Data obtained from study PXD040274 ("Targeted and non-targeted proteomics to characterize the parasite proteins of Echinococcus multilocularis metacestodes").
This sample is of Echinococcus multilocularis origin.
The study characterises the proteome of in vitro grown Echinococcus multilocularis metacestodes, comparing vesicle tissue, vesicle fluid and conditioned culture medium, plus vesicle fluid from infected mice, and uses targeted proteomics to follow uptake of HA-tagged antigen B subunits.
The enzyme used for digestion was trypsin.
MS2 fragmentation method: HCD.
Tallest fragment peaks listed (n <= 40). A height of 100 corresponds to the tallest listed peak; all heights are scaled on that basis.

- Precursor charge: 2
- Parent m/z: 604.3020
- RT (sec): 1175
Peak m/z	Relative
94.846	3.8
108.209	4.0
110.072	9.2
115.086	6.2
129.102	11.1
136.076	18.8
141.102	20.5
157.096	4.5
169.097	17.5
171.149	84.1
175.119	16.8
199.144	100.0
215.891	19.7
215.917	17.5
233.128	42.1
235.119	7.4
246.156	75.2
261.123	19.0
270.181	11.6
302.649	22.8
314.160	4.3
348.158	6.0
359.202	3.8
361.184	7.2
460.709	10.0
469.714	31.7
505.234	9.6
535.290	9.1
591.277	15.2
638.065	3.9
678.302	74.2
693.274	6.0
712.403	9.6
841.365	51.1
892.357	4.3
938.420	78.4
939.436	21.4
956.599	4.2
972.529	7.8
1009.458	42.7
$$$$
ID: VVAPYSTEDAR 99%
Formula: C52H82N14O19
Precursor mass error: +1.1 ppm
Matched intensity: 81%
Cleavages seen: 8 of 10
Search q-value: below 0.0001
Protein: Pyruvate dehydrogenase E1 component subunit beta (EmuJ_000956200, A0A068YHS6)
Stretches of unproven order: T7-E8
Identified fragments: 136.076 imm(Y), 141.102 internal AP-CO, 169.097 internal AP, 171.149 a2, 175.119 y1, 199.144 b2, 233.128 internal PY-CO, 246.156 y2, 261.123 internal PY, 270.181 b3, 348.158 internal PYS, 361.184 y3, 460.709 y8-H2O^2, 469.714 y8^2, 505.234 y9^2, 591.277 y5, 678.302 y6, 693.274 internal PYSTED, 841.365 y7, 938.420 y8, 1009.458 y9